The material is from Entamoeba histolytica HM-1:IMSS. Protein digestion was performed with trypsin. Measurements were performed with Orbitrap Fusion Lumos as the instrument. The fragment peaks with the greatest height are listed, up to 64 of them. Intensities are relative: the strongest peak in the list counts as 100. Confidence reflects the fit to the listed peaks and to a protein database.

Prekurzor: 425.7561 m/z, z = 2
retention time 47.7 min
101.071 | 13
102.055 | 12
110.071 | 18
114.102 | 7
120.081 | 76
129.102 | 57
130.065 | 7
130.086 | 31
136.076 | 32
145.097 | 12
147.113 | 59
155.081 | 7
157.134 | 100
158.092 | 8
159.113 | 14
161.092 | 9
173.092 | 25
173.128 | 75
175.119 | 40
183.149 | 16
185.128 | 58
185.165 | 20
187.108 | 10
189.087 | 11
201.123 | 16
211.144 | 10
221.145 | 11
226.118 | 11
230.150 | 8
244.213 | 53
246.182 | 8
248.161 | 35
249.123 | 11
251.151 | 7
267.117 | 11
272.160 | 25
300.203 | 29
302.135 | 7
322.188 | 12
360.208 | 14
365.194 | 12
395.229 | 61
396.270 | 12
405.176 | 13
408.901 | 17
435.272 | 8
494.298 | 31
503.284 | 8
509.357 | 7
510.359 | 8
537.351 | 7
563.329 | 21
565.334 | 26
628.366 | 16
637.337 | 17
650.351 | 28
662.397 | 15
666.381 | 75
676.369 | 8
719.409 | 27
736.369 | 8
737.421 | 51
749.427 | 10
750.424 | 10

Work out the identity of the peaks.
147.11 is y1+ | 248.16 is y2+ | 395.23 is y3+ | 494.30 is y4+ | 565.33 is y5+ | 666.38 is y6+ | 737.42 is y7+ | 185.13 is b2+ | 129.10 is y1-H2O+ | 130.09 is y1-NH3+ | 230.15 is y2-H2O+ | 719.41 is y7-H2O+ | 360.21 is y7-H2O++ | 157.13 is a2+ | 145.10 is int(AT-CO) | 155.08 is int(AT-H2O) | 173.09 is int(AT) | 249.12 is int(FT) | 272.16 is int(TAV) | 120.08 is imm. F

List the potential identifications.
LATAVFTK
Probability: 99%

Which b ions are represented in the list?
b2.

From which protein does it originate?
Grainin 1 (EHI_167300, C4MAF9), residues 113 to 120.

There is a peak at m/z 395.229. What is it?
m/z 395.229 is labelled y3+, which refers to the last 3 residues (FTK), charge 1+.

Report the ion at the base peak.
At m/z 157.134 the ion is a2+, which denotes the first 2 residues (LA), charge 1+, minus CO.